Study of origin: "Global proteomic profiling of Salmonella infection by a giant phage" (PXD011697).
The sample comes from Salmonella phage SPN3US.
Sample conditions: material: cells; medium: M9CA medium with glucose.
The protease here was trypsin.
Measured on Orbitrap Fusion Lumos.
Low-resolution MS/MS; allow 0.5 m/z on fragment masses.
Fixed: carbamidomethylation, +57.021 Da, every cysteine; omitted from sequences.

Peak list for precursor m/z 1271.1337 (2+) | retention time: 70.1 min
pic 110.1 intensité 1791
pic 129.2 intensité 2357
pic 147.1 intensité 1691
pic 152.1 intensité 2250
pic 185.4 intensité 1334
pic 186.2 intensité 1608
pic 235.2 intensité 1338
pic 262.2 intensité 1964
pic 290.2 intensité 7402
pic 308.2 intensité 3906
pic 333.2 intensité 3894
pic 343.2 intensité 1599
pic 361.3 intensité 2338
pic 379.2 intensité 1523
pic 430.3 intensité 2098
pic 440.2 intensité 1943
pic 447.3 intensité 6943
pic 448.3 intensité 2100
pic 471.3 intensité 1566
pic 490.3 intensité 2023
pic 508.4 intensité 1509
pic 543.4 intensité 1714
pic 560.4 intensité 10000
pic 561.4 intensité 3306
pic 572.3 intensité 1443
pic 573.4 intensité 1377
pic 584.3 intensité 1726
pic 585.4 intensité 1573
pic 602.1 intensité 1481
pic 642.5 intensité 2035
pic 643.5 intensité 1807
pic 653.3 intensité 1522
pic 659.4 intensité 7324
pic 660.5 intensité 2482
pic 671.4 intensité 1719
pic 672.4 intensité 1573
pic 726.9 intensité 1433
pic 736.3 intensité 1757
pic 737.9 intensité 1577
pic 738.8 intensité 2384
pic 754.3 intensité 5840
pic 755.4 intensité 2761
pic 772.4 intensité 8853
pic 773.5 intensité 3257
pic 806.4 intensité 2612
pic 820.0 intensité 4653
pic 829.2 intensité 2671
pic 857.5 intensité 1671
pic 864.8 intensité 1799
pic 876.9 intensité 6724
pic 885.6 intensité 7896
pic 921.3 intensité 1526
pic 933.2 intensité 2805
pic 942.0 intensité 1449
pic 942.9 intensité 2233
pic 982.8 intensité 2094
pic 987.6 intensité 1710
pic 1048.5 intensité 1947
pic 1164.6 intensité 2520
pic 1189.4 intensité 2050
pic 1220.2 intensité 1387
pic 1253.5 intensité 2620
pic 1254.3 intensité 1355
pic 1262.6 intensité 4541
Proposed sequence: [Acetyl]-HKAEYTPHVDTGDYIIVLNADK (65%); or HK[Acetyl]AEYTPHVDTGDYIIVLNADK (5%); or another sequence or form (30%)
Same sequence; the site is what is uncertain.
Neutral mass: 2540.253 Da
Ions assigned, taking the likeliest candidate:
110.1	imm. H
129.2	y1-H2O
147.1	y1
152.1	a1
262.2	y2
290.2	b2-H2O
308.2	b2
333.2	y3
361.3	b3-H2O
379.2	b3
430.3	y4-NH3
447.3	y4
448.3	y4 isotope
490.3	b4-H2O
508.4	b4
543.4	y5-NH3
560.4	y5
561.4	y5 isotope
653.3	b5-H2O
659.4	y6
660.5	y6 isotope
671.4	b5
754.3	b6-H2O
772.4	b6
773.5	b6 isotope
885.6	y8 or y16^2
942.0	b16^2